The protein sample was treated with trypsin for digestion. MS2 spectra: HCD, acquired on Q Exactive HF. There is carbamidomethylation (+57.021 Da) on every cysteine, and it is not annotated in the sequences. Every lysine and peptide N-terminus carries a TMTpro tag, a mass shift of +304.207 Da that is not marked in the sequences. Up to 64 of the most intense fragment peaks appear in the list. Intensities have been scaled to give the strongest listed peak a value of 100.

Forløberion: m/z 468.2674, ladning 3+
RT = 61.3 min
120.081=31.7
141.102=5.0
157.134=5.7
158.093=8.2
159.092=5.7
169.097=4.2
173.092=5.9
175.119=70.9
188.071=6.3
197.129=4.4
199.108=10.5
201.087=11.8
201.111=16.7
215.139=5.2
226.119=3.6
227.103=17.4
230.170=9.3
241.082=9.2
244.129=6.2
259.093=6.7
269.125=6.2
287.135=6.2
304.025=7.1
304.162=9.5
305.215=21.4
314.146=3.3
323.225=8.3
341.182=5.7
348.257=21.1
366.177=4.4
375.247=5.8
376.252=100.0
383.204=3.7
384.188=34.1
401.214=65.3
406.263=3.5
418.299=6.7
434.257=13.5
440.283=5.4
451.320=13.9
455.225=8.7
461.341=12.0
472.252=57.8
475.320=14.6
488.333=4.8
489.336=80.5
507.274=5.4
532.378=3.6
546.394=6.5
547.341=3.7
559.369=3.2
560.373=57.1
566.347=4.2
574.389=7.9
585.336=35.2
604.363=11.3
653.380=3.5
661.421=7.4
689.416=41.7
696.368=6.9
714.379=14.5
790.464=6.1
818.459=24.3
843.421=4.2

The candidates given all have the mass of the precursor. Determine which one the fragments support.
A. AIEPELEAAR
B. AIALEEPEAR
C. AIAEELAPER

Select C (AIAEELAPER). Matched b and y ions by option: 3 for A, 6 for B and 13 for C.

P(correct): 99%
Identified fragments:
* 141.102 = internal AP-CO
* 158.093 = y_1-NH3
* 169.097 = internal AP
* 173.092 = internal AE-CO
* 175.119 = y_1
* 199.108 = internal PE-CO
* 201.087 = internal AE
* 201.111 = y_3 2+
* 227.103 = internal PE
* 241.082 = internal EE-H2O
* 259.093 = internal EE
* 287.135 = y_2-NH3
* 304.162 = y_2
* 305.215 = whole tag
* 348.257 = a_1
* 376.252 = b_1
* 383.204 = y_3-H2O
* 384.188 = y_3-NH3
* 401.214 = y_3
* 455.225 = y_4-NH3
* 461.341 = a_2
* 472.252 = y_4
* 489.336 = b_2
* 532.378 = a_3
* 560.373 = b_3
* 585.336 = y_5
* 661.421 = a_4
* 689.416 = b_4
* 696.368 = y_6-H2O
* 714.379 = y_6
* 790.464 = a_5
* 818.459 = b_5
* 843.421 = y_7